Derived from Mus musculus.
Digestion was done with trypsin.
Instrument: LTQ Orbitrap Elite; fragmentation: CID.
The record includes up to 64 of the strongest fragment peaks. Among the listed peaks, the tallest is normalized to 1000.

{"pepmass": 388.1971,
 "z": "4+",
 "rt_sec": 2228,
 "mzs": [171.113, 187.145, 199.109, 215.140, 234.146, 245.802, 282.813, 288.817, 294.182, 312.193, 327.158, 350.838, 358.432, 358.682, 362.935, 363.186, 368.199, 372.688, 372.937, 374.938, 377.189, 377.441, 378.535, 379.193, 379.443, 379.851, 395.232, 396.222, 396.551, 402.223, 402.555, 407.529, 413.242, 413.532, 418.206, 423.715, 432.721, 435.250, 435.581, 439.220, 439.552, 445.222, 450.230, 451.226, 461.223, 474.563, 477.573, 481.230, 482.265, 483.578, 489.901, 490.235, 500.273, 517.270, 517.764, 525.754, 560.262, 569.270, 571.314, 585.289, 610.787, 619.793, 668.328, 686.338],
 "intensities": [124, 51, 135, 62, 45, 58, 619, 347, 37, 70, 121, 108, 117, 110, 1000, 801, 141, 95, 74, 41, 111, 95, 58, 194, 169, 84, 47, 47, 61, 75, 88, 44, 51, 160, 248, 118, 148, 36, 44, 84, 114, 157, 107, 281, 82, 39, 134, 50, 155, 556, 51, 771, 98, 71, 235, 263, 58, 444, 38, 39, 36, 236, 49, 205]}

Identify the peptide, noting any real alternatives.
1) TPLTSADEHNIHSK	very strong

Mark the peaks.
234.146 -> y2+; 368.199 -> y6++; 245.802 -> y6+++; 432.721 -> y7++; 288.817 -> y7+++; 490.235 -> y8++; 327.158 -> y8+++; 525.754 -> y9++; 350.838 -> y9+++; 569.270 -> y10++; 379.851 -> y10+++; 619.793 -> y11++; 413.532 -> y11+++; 451.226 -> y12+++; 483.578 -> y13+++; 362.935 -> y13++++; 199.109 -> b2+; 312.193 -> b3+; 413.242 -> b4+; 500.273 -> b5+; 571.314 -> b6+; 686.338 -> b7+; 439.552 -> b12+++; 423.715 -> y7-H2O++; 481.230 -> y8-H2O++; 560.262 -> y10-H2O++; 610.787 -> y11-H2O++; 294.182 -> b3-H2O+; 395.232 -> b4-H2O+; 482.265 -> b5-H2O+; 668.328 -> b7-H2O+; 171.113 -> a2+; 187.145 -> LT-CO internal; 215.140 -> LT internal; 585.289 -> PLTSAD internal; 363.186 -> y13++++ isotope